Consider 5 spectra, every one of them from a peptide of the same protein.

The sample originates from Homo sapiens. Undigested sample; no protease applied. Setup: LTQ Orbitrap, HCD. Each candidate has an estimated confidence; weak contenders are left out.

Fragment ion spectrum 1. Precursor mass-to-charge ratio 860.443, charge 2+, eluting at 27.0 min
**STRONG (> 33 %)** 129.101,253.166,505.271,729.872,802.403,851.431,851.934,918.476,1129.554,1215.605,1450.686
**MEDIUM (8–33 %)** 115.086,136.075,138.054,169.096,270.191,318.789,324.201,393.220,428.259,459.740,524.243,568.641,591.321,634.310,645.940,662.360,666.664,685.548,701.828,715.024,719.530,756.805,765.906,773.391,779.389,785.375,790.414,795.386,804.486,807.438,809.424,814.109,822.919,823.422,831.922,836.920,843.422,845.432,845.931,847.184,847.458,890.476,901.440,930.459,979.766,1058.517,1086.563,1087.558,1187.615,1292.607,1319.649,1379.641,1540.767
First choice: IRASYAQQPAESRVSG - 99%
Fragment matches:
  136.075 immonium Y
  169.096 int PA
  253.166 b2-NH3
  270.191 b2
  324.201 b3-NH3
  428.259 b4
  459.740 b8²⁺
  505.271 y5
  591.321 b5
  634.310 y6
  662.360 b6
  729.872 b13²⁺
  773.391 b7-NH3
  785.375 y8-NH3
  790.414 b7
  795.386 y15-NH3²⁺
  802.403 y8
  822.919 b15²⁺
  823.422 b15²⁺ iso1
  851.431 parent-H2O²⁺
  851.934 parent-H2O²⁺ iso1
  890.476 a8
  901.440 b8-NH3
  918.476 b8
  930.459 y9
  1058.517 y10
  1086.563 b10
  1087.558 b10 iso1
  1129.554 y11
  1187.615 a11
  1215.605 b11
  1292.607 y12
  1379.641 y13
  1450.686 y14
  1540.767 b14-NH3

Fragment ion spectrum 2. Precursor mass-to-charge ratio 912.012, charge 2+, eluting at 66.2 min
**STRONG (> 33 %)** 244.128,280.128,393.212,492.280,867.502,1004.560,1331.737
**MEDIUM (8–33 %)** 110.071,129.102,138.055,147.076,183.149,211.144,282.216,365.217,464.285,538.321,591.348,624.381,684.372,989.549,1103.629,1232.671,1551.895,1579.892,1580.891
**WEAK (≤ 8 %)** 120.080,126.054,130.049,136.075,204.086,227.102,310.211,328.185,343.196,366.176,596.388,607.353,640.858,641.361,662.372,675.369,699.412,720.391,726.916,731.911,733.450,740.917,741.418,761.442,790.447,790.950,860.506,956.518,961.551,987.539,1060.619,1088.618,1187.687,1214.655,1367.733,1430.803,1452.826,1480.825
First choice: (-17.03)-QAPLVVEVHPARSIVPQ - 99%
Fragment matches:
  110.071 immonium H
  130.049 y1-NH3
  147.076 y1
  183.149 int PL-CO
  211.144 int PL
  227.102 y2-NH3
  244.128 y2
  280.128 b3
  310.211 int PLV
  328.185 int VVE
  343.196 y3
  365.217 a4
  366.176 int EVH
  393.212 b4
  464.285 a5
  492.280 b5
  538.321 int PLVVE
  591.348 b6
  624.381 int PARSIV
  640.858 b12²⁺
  641.361 b12²⁺ iso1
  675.369 b13-H2O²⁺
  684.372 b13²⁺
  699.412 y6
  720.391 b7
  731.911 b14-H2O²⁺
  740.917 b14²⁺
  741.418 b14²⁺ iso1
  790.447 b15²⁺
  790.950 b15²⁺ iso1
  867.502 y8
  956.518 b9
  987.539 y9-NH3
  1004.560 y9
  1103.629 y10
  1214.655 y11-H2O
  1232.671 y11
  1331.737 y12
  1367.733 b13
  1430.803 y13
  1452.826 a14
  1480.825 b14
  1551.895 a15
  1579.892 b15
  1580.891 b15 iso1

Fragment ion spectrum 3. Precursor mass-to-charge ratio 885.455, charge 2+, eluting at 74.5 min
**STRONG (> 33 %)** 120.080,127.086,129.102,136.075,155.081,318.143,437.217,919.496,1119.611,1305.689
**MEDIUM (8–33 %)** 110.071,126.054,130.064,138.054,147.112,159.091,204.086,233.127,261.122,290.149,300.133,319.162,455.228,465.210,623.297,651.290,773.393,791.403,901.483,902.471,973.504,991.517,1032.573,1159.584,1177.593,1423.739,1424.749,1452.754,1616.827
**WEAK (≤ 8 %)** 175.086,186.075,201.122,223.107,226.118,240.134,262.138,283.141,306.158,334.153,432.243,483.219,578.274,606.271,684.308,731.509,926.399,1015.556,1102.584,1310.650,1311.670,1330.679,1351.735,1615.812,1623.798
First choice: GPYFWSLPSRFLGDK - 99%
Fragment matches:
  120.080 immonium F
  127.086 a2
  129.102 y1-H2O
  136.075 immonium Y
  147.112 y1
  155.081 b2
  159.091 immonium W
  201.122 int SL
  233.127 int PY-CO
  261.122 int PY
  262.138 y2
  290.149 a3
  300.133 b3-H2O
  306.158 int FW-CO
  318.143 b3
  319.162 y3
  334.153 int FW
  432.243 y4
  437.217 a4
  465.210 b4
  623.297 a5
  651.290 b5
  901.483 y8-H2O
  902.471 y8-NH3
  919.496 y8
  1015.556 y9-NH3
  1032.573 y9
  1102.584 y10-NH3
  1119.611 y10
  1305.689 y11
  1452.754 y12
  1615.812 y13
  1616.827 y13 iso1
  1623.798 b14

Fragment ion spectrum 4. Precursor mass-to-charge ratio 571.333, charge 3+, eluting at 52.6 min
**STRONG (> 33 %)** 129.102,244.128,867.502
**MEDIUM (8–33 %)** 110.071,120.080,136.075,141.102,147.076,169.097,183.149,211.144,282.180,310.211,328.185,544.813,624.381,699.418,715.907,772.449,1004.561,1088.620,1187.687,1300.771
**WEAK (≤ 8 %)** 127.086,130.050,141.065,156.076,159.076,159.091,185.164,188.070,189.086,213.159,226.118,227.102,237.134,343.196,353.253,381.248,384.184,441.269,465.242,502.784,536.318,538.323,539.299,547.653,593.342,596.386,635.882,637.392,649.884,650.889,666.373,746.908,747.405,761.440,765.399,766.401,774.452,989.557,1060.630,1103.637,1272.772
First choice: APLVVEVHPARSIVPQ - 99%
Fragment matches:
  110.071 immonium H
  130.050 y1-NH3
  141.102 a2
  147.076 y1
  169.097 b2
  183.149 int PL-CO
  185.164 int LV-CO
  211.144 int PL
  213.159 int LV
  226.118 y2-H2O
  227.102 y2-NH3
  237.134 int VH
  244.128 y2
  282.180 b3
  310.211 int PLV
  328.185 int VVE
  343.196 y3
  353.253 a4
  381.248 b4
  441.269 int LVVE
  465.242 int VEVH
  502.784 y9²⁺
  538.323 int PLVVE
  547.653 y15³⁺
  624.381 int PARSIV
  637.392 int PLVVEV
  666.373 y12²⁺
  699.418 y6
  715.907 y13²⁺
  772.449 y14²⁺
  774.452 b15-H2O²⁺
  867.502 y8
  1004.561 y9
  1103.637 y10

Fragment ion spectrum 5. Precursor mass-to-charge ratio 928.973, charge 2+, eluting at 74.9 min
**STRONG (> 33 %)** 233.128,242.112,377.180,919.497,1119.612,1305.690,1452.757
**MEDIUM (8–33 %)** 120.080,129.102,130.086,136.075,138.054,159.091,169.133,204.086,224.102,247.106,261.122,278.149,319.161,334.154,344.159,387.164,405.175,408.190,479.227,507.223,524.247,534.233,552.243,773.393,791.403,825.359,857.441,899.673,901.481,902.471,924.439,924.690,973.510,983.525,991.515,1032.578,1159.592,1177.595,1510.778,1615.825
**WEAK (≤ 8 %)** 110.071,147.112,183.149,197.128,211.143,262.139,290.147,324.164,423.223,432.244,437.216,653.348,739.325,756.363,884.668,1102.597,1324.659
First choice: SGPYFWSLPSRFLGDK - 99%
Fragment matches:
  120.080 immonium F
  129.102 y1-H2O
  130.086 y1-NH3
  136.075 immonium Y
  147.112 y1
  159.091 immonium W
  183.149 int LP-CO
  211.143 int LP
  224.102 b3-H2O
  233.128 int PY-CO
  242.112 b3
  261.122 int PY
  262.139 y2
  319.161 y3
  334.154 int FW
  377.180 a4
  387.164 b4-H2O
  405.175 b4
  408.190 int PYF
  432.244 y4
  524.247 a5
  534.233 b5-H2O
  552.243 b5
  653.348 y11²⁺
  825.359 b7
  901.481 y8-H2O
  902.471 y8-NH3
  919.497 y8
  1032.578 y9
  1119.612 y10
  1305.690 y11
  1452.757 y12
  1615.825 y13

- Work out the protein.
  Basement membrane-specific heparan sulfate proteoglycan core protein (HSPG2, P98160).